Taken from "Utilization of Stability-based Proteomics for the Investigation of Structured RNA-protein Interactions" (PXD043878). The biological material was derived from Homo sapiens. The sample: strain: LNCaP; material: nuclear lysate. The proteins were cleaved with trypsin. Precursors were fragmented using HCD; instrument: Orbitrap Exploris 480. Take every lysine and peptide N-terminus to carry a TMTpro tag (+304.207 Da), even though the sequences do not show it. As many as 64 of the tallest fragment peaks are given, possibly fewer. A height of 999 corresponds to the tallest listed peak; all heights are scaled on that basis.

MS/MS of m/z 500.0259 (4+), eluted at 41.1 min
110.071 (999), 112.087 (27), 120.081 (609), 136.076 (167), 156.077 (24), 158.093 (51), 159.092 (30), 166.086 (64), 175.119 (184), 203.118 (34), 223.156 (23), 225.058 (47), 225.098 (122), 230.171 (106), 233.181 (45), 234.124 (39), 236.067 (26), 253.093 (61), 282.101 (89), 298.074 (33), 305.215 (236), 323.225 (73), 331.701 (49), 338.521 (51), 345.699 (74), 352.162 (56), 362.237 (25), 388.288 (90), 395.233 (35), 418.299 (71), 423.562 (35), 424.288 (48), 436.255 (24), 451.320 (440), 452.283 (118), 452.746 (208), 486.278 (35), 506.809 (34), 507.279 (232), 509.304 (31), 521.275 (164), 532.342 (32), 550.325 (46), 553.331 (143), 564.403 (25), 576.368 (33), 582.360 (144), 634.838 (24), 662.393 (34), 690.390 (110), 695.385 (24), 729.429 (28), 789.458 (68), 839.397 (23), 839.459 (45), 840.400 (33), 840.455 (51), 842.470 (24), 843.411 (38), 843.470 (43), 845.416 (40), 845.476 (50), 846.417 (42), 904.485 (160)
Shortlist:
1. FTHVDHINFMK (very high)
Modified residues: only the fixed ones
Chemical formula: C80[13C]14H143N19[15N]4O22S
Calculated monoisotopic mass: 1996.0850 Da
Bonds covered: 10 of 10
Order not shown by the fragments: none
Fragment matches: 451.320 [y1] | 582.360 [y2] | 729.429 [y3] | 843.470 [y4] | 452.283 [b1] | 553.331 [b2] | 690.390 [b3] | 345.699 [b3 2+] | 789.458 [b4] | 395.233 [b4 2+] | 904.485 [b5] | 452.746 [b5 2+] | 521.275 [b6 2+] | 634.838 [b8 2+] | 423.562 [b8 3+] | 424.288 [a1] | 662.393 [a3] | 225.098 [int. DH-CO] | 253.093 [int. DH] | 352.162 [int. HVD] | 110.071 [imm H] | 120.081 [imm F] | 305.215 [cleaved tag]